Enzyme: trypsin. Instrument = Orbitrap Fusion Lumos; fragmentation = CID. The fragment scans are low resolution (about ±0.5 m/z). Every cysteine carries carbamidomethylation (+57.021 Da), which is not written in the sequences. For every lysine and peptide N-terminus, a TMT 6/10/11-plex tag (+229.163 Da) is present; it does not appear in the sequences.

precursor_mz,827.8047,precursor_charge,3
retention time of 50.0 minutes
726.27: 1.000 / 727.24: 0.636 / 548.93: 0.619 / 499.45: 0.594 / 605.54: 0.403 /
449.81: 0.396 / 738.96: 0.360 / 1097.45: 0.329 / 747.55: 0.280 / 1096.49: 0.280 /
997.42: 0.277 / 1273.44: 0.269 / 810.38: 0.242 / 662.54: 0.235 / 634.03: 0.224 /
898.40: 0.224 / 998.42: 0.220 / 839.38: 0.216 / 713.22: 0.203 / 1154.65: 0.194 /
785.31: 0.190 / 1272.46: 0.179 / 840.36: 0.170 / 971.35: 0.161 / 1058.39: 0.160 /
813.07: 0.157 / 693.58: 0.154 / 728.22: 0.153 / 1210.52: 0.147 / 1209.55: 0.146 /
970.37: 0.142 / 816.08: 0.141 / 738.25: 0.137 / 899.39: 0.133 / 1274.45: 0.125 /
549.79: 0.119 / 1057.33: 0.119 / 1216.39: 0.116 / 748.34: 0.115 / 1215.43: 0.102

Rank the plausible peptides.
QLAENLVVIGGTSMLPGFLHR (99%)

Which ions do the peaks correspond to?
449.81 = b6++, 499.45 = b7++, 548.93 = b8++, 605.54 = b9++, 634.03 = b10++, 662.54 = b11++, 693.58 = y13++, 726.27 = y6, 747.55 = b13-H2O++, 785.31 = b5, 813.07 = b14-H2O++, 839.38 = y7, 898.40 = b6, 899.39 = b6 M+1, 970.37 = y8, 1057.33 = y9, 1096.49 = b8, 1209.55 = b9, 1215.43 = y11, 1272.46 = y12

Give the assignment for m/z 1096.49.
The ion b8 accounts for m/z 1096.49: the first 8 residues (QLAENLVV), charge 1+.